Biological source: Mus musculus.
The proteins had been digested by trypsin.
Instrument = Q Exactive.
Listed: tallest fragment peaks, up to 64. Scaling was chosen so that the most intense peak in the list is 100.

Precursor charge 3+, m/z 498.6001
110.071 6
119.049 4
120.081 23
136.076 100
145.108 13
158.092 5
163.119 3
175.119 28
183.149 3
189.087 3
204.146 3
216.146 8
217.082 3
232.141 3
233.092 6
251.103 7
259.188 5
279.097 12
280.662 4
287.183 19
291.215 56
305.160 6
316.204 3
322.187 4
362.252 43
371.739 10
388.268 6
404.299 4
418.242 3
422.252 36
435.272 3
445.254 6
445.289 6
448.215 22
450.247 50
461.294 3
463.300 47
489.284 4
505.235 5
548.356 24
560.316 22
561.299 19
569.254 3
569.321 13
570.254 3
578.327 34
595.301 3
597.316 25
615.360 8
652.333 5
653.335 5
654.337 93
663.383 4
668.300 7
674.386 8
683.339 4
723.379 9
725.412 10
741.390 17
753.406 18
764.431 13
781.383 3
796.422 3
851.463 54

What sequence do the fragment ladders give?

The 3+ precursor at m/z 498.6001 corresponds to a neutral mass of 1492.778 Da.

y ions in order from the C-terminus, measured from water plus a proton (19.018):
y1 291.215: +272.197 = K(+144.10)
y2 362.252: +71.037 = A
y3 463.300: +101.048 = T
y4 578.327: +115.027 = D
y5 741.390: +163.063 = Y
Subtract the last y ion from the whole peptide (MH+): 752.40 = unidentified residues

b-ion ladder, read starting at the N-terminus, from a single proton (1.007):
b1 216.146: +215.139 = A with the terminal +144.10
b2 287.183: +71.037 = A
b3 450.247: +163.064 = Y
b4 597.316: +147.069 = F
b5 654.337: +57.021 = G
b6 753.406: +99.069 = V

Match: [iTRAQ4plex]-AAYFGVYDTAK[iTRAQ4plex], calculated mass 1492.781 Da.

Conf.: confident
Fragment annotation: 120.08 imm F, 136.08 imm Y, 145.11 intact tag, 189.09 DT-CO internal, 216.15 b1, 217.08 DT internal, 251.10 YD-CO internal, 259.19 a2, 279.10 YD internal, 280.66 y4-H2O++, 287.18 b2, 291.22 y1, 362.25 y2, 422.25 a3, 445.29 y3-H2O, 450.25 b3, 463.30 y3, 560.32 y4-H2O, 561.30 y4-NH3, 569.32 a4, 578.33 y4, 595.30 y9-H2O++, 597.32 b4, 654.34 b5, 723.38 y5-H2O, 725.41 a6, 741.39 y5, 753.41 b6